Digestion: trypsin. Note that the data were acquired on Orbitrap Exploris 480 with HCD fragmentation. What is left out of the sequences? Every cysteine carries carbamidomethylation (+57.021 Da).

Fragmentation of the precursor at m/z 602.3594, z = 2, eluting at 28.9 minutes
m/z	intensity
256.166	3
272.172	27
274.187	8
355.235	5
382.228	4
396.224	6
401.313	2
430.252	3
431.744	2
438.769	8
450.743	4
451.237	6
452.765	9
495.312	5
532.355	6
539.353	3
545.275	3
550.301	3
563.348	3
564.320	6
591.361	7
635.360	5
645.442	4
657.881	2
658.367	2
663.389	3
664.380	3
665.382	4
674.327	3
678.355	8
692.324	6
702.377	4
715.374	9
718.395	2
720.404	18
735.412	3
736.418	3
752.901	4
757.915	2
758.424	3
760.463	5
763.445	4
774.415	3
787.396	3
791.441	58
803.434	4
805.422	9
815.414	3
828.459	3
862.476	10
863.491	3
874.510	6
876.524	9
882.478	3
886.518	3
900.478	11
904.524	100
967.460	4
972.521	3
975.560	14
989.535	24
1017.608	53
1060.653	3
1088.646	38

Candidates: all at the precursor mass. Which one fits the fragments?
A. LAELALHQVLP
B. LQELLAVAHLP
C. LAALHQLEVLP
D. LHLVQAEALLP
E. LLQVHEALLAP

LLQVHEALLAP, labeled E. Number of matched b and y ions: 2 for A, 2 for B, 3 for C, 7 for D and 9 for E.

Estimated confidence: 99%
Annotation:
| m/z | ion |
|---|---|
| 355.235 | b3 |
| 396.224 | b7++ |
| 452.765 | b8++ |
| 591.361 | b5 |
| 720.404 | b6 |
| 763.445 | a7 |
| 774.415 | b7-NH3 |
| 791.441 | b7 |
| 876.524 | a8 |
| 886.518 | b8-H2O |
| 904.524 | b8 |
| 1017.608 | b9 |
| 1060.653 | a10 |
| 1088.646 | b10 |